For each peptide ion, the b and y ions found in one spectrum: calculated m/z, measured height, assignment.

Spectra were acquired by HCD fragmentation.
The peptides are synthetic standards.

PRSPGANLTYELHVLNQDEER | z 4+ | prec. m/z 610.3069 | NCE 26
'175.1190' '30' "y1"
'248.1373' '15' "b5^2"
'254.1611' '8' "b2"
'283.6559' '56' "b6^2"
'304.1616' '12' "y2"
'340.6774' '350' "b7^2"
'397.2194' '238' "b8^2"
'433.2041' '55' "y3"
'447.7432' '172' "b9^2"
'495.2674' '60' "b5"
'501.7462' '14' "y8^2"
'515.5828' '41' "y12^3"
'548.2311' '69' "y4"
'549.2654' '54' "y13^3"
'566.3045' '204' "b6"
'570.2756' '117' "y9^2"
'593.7962' '15' "b11^2"
'626.8177' '119' "y10^2"
'676.2897' '51' "y5"
'680.3475' '505' "b7"
'691.3389' '187' "y11^2"
'718.8677' '13' "b13^2"
'768.4019' '17' "b14^2"
'772.8706' '925' "y12^2"
'790.3326' '125' "y6"
'793.4315' '130' "b8"
'823.3945' '1000' "y13^2"
'879.9365' '129' "y14^2"
'894.4792' '17' "b9"
'903.4166' '145' "y7"
'936.9579' '43' "y15^2"
'1002.4850' '90' "y8"
'1139.5439' '37' "y9"

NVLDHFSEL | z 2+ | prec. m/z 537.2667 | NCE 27
'132.1019' '316' "y1"
'214.1186' '437' "b2"
'261.1445' '34' "y2"
'327.2027' '402' "b3"
'579.2885' '31' "b5"
'632.3038' '70' "y5"
'726.3569' '51' "b6"
'747.3308' '133' "y6"
'813.3890' '128' "b7"
'860.4149' '1000' "y7"
'942.4316' '261' "b8"

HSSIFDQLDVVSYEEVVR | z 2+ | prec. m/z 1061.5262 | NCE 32
'175.1190' '310' "y1"
'225.0982' '1000' "b2"
'274.1874' '85' "y2"
'312.1302' '303' "b3"
'425.2143' '286' "b4"
'502.2984' '211' "y4"
'572.2827' '223' "b5"
'631.3409' '72' "y5"
'687.3097' '468' "b6"
'794.4043' '189' "y6"
'815.3682' '113' "b7"
'875.4020' '106' "b15^2"
'881.4363' '528' "y7"
'928.4523' '140' "b8"
'980.5048' '452' "y8"
'1043.4792' '544' "b9"
'1079.5731' '593' "y9"
'1142.5476' '119' "b10"
'1194.6001' '598' "y10"
'1241.6161' '163' "b11"
'1307.6842' '367' "y11"
'1435.7427' '500' "y12"
'1550.7697' '335' "y13"
'1697.8381' '495' "y14"
'1810.9221' '106' "y15"
'1897.9542' '267' "y16"
'1984.9862' '92' "y17"